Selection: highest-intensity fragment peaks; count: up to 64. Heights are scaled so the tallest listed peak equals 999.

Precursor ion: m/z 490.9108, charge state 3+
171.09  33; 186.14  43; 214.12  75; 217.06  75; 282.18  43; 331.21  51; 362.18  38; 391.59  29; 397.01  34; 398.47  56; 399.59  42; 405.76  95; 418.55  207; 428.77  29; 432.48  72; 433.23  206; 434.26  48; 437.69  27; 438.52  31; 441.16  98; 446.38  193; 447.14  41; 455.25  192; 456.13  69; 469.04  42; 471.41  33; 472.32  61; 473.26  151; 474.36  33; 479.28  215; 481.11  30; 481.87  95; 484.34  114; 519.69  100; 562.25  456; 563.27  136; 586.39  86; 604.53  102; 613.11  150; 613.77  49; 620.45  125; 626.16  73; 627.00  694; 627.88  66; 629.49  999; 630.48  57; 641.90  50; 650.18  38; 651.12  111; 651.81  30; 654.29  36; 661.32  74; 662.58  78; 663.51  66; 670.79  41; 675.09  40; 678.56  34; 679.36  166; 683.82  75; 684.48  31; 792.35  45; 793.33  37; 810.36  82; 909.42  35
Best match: NVIHGSDSVESAQK - very high, 99%
Mods: none
Precursor error: -0.3 ppm
Explained intensity: 41%
Bond coverage: 5 of 13
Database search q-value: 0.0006
Residues whose order the peaks leave open: N1-V2, I3-D7, S11-K14
Peak annotations: y12++ 629.49 | y5+ 562.25 | y4+ 433.23 | b9-H2O++ or b4-H2O+ 446.38 | b9++ 455.25 | y12-H2O++ 620.45 | b10++ 519.69 | b8++ 405.76 | b8+ 810.36 | b2+ 214.12 | y6+ 661.32 | y4+ 13C 434.26 | a2+ 186.14 | b7++ 362.18 | b9+ 909.42

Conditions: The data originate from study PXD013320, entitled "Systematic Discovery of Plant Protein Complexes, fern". Taxon: Ceratopteris richardii. Sample conditions: run type: fraction series; material: frond extract; extract: native extract, size exclusion chromatography. Digested with trypsin. Instrument: Orbitrap Fusion. MS2 resolution: low (0.5 m/z tolerance).